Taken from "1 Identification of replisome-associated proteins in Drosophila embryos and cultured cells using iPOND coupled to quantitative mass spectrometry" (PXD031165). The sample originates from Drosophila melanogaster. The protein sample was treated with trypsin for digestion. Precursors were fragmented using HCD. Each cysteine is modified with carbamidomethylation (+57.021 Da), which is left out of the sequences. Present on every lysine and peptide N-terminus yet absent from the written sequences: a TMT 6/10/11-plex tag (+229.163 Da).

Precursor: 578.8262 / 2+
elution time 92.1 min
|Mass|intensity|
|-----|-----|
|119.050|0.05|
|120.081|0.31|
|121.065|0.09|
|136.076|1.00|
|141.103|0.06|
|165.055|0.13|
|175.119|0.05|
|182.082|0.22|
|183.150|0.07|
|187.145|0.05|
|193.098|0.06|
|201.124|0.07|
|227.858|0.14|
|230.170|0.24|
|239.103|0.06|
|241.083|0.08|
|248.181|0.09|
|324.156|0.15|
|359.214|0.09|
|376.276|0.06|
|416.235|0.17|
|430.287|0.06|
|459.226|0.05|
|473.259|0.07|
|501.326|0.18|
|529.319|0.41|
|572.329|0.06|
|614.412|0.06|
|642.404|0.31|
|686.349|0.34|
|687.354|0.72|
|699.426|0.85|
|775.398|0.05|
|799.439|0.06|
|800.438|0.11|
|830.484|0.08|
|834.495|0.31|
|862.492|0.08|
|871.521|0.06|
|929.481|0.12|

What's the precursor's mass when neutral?
From (m/z − 1.00728) × 2 we get 1155.638 Da.

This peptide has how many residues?
8 residues.

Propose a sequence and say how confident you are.
EGLLGYIY (confidence 0.99)

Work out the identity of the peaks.
182.08 → y1
359.21 → b1
416.24 → b2
529.32 → b3
642.40 → b4
699.43 → b5
862.49 → b6
501.33 → a3
614.41 → a4
834.50 → a6
136.08 → imm Y
230.17 → tag ion

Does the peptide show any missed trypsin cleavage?
No, none.

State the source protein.
SD07787p (Mipep, Q8T8Q1), residues 409 to 416.

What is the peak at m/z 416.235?
For m/z 416.235, the assignment is b2: the first 2 residues (EG), charge 1+.

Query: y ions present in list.
y1.